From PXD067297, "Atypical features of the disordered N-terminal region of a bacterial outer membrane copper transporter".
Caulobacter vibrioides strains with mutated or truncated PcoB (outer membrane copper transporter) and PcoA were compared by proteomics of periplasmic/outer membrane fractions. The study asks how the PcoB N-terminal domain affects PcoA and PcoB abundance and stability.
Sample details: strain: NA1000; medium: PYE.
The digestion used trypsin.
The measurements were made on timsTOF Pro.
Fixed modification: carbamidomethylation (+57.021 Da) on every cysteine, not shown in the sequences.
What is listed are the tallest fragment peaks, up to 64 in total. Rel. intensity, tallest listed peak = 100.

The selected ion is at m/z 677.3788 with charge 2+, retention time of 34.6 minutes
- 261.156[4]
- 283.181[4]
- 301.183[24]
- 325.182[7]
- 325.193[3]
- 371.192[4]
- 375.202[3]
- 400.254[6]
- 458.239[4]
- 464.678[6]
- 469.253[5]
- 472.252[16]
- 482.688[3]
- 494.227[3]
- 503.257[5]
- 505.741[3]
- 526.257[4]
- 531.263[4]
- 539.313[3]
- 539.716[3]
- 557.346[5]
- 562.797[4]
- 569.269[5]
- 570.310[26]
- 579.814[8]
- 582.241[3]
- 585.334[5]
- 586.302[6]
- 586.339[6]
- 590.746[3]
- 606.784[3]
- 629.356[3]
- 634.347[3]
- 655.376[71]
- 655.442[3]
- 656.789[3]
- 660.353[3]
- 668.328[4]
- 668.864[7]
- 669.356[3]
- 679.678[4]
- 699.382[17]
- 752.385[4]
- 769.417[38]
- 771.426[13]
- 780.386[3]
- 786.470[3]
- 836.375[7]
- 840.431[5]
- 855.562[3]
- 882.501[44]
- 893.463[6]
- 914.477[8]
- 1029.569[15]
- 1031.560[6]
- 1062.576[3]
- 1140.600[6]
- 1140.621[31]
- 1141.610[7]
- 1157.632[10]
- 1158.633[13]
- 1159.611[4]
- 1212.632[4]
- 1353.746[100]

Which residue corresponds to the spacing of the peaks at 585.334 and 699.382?
The gap is 114.048, which matches asparagine (N), residue mass 114.043.

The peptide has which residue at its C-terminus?
K, lysine.

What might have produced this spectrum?
PVQFINPSAVGPK - high

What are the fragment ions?
1353.746 parent
655.376 y7
882.501 y9
769.417 y8
570.310 y11-H2O++
301.183 y3
699.382 b6
472.252 b4
1029.569 y10
1158.633 y11 isotope
1157.632 y11
1141.610 y11-NH3 isotope
325.182 b3
668.864 parent-NH3++
400.254 y4
1140.600 y11-NH3
585.334 b5
503.257 internal-QFIN
557.346 a5
752.385 y8-NH3
375.202 internal-VQF

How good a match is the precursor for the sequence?
-1.6 ppm, based on a calculated m/z of 677.3799.